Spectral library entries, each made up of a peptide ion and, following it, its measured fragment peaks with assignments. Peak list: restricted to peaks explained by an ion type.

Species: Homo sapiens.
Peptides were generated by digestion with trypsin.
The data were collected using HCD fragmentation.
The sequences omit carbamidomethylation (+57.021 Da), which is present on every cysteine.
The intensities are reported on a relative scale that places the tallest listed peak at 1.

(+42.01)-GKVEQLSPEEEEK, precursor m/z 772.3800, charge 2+
199.106 [0.043] [internal PE-CO]
211.106 [0.098] [b2-NH3]
227.101 [0.039] [internal PE]
228.133 [1.000] [b2]
276.154 [0.047] [y2]
299.205 [0.087] [a3]
327.200 [0.340] [b3]
356.145 [0.144] [internal PEE]
357.174 [0.132] [internal VEQ]
387.184 [0.075] [y3-H2O]
405.194 [0.050] [y3]
456.242 [0.036] [b4]
516.223 [0.033] [y4-H2O]
534.240 [0.107] [y4]
697.383 [0.105] [b6]
760.331 [0.774] [y6]
784.422 [0.072] [b7]
829.347 [0.042] [y7-H2O]
847.361 [0.868] [y7]
960.447 [0.341] [y8]
1071.482 [0.235] [y9-NH3]
1088.508 [0.196] [y9]
1199.533 [0.090] [y10-H2O]
1217.540 [0.547] [y10]
1316.615 [0.375] [y11]
Est. probability: 0.85
Also possible: GK(+42.01)VEQLSPEEEEK (confidence 0.05)

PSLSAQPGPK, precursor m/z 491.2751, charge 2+
129.104 [0.042] [y1-H2O]
147.115 [0.028] [y1]
155.084 [0.028] [internal PG]
157.099 [0.400] [a2]
167.084 [0.252] [b2-H2O]
173.131 [0.087] [internal SL-CO]
185.095 [0.515] [b2]
201.126 [0.043] [internal SL]
226.158 [0.034] [y2-H2O]
244.169 [0.121] [y2]
280.169 [0.143] [b3-H2O]
298.179 [0.038] [b3]
301.191 [0.103] [y3]
367.203 [0.032] [b4-H2O]
398.245 [1.000] [y4]
509.282 [0.078] [y5-NH3]
526.309 [0.035] [y5]
597.343 [0.204] [y6]
684.377 [0.690] [y7]
797.462 [0.617] [y8]
866.486 [0.040] [y9-H2O]
884.495 [0.933] [y9]
Est. probability: 0.99